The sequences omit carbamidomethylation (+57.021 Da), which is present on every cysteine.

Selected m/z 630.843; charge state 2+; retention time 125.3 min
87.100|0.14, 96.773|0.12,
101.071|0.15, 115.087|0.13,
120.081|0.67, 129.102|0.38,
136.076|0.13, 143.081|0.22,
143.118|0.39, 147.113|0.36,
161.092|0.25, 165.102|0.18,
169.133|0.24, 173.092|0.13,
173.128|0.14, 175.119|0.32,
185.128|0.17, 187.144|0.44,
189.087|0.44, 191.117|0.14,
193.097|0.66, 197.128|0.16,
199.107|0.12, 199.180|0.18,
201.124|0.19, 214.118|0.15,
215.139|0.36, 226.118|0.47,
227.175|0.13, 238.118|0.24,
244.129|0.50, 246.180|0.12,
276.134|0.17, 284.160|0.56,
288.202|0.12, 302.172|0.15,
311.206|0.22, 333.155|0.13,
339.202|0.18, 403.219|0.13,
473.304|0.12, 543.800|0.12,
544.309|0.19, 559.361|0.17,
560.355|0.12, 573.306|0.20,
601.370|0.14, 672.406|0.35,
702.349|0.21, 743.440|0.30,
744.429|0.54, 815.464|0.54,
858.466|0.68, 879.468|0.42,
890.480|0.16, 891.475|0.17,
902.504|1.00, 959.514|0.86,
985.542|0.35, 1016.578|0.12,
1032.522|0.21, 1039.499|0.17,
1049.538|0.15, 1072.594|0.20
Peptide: TSLTDAAQQVVK - 0.99
Mods: none | Calculated mass: 1259.6721 Da | Bonds covered: 9 of 11 | Measured neutral mass: 1259.671 Da
Peak annotations: 959.51 is y9; 858.47 is y8; 284.16 is b3-18; 189.09 is b2; 129.10 is y1-18; 147.11 is y1; 672.41 is y6; 743.44 is y7; 161.09 is a2; 1072.59 is y10; 101.07 is Q immonium; 302.17 is b3; 601.37 is y5; 403.22 is b4; 473.30 is y4; 246.18 is y2

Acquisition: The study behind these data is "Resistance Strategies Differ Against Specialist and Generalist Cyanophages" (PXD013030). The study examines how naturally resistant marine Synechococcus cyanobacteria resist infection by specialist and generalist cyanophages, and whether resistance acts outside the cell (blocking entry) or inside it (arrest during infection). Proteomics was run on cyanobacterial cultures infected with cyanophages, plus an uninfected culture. Sample details: organism: Synechococcus; treatment: cyanophage infection. Digestion of the proteins employed trypsin. Spectra were acquired by HCD fragmentation; the instrument was Q Exactive.